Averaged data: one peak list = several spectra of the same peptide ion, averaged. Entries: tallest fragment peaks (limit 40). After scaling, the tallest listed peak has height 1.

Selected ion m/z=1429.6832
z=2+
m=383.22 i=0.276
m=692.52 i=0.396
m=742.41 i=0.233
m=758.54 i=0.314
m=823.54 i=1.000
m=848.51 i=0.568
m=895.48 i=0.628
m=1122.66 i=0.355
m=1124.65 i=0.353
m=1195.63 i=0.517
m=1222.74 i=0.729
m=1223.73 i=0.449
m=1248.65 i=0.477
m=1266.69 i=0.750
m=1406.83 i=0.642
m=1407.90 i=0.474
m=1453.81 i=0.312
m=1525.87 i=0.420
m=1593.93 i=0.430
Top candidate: EDHPQLQFEAAWALTNIASGTSENTK, 0.90
PTMs: none; Chemical formula: C124H188N34O44; Monoisotopic mass: 2857.3519 Da; Explained intensity: 64%; Backbone bonds with an ion: 7 of 25; Residues whose order the peaks leave open: E1-Q7, F8-E9, A13-L14, T15-A18, S19-K26
Explained peaks: {"y8": 823.54, "b11": 1266.69, "y12": 1222.74, "y14": 1406.83, "b7": 848.51, "b10": 1195.63, "b11-H2O": 1248.65, "y14 13C": 1407.90, "y12 13C": 1223.73, "b9": 1124.65}

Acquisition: Organism: Zea mays. Fragmentation mode: HCD. Expect fragment mass errors of up to 0.5 m/z.